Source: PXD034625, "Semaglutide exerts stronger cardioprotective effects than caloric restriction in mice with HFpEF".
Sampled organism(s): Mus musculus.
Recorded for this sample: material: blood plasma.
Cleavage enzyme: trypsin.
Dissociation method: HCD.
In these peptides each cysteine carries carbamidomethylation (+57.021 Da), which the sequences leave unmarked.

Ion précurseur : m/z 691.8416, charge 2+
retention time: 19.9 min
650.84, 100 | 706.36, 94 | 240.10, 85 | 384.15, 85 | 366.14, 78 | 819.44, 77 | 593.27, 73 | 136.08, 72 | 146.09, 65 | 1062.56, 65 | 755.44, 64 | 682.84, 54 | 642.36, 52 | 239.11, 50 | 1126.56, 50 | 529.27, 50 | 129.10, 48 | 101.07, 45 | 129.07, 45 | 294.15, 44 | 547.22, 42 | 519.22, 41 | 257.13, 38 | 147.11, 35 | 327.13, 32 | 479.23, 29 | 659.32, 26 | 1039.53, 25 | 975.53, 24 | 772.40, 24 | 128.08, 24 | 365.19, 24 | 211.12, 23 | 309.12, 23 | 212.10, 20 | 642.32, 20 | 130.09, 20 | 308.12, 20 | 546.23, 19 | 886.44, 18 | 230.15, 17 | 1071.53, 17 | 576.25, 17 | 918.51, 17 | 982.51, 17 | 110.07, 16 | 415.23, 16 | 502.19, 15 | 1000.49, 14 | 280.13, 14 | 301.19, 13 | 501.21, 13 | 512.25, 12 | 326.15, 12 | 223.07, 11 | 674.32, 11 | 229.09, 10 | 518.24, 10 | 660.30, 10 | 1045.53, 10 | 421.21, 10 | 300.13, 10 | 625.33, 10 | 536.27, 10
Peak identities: y1 = 147.11 | y2 = 294.15 | y3 = 365.19 | y4 = 479.23 | y5 = 593.27 | y6 = 706.36 | y7 = 819.44 | y8 = 982.51 | y9 = 1039.53 | y10 = 1126.56 | b2 = 257.13 | y1-H2O = 129.10 | y1-NH3 = 130.09 | y2-CH4SO = 230.15 | y3-CH4SO = 301.19 | y4-CH4SO = 415.23 | y5-CH4SO = 529.27 | y5-NH3 = 576.25 | y6-CH4SO = 642.36 | y7-CH4SO = 755.44 | y8-CH4SO = 918.51 | y9-CH4SO = 975.53 | y10-CH4SO = 1062.56 | b2-H2O = 239.11 | b2-NH3 = 240.10 | b3-H2O = 326.15 | b3-NH3 = 327.13 | b4-NH3 = 384.15 | b5-H2O = 546.23 | b5-NH3 = 547.22 | b6-H2O = 659.32 | b6-NH3 = 660.30 | b7-H2O = 772.40 | b8-H2O = 886.44 | b9-H2O = 1000.49 | b10-H2O = 1071.53 | a1 = 101.07 | precursor-H2O(2+) = 682.84 | internal NN = 229.09 | internal NNA = 300.13 | internal SGY = 308.12 | internal SGYL = 421.21 | imm Y = 136.08
Potential peptides:
- QQSGYLLNNAM(+15.99)K	confident, 99%
Protein: Pregnancy zone protein (Pzp, Q61838)
Species: Mus musculus
Observed mass: 1381.669 Da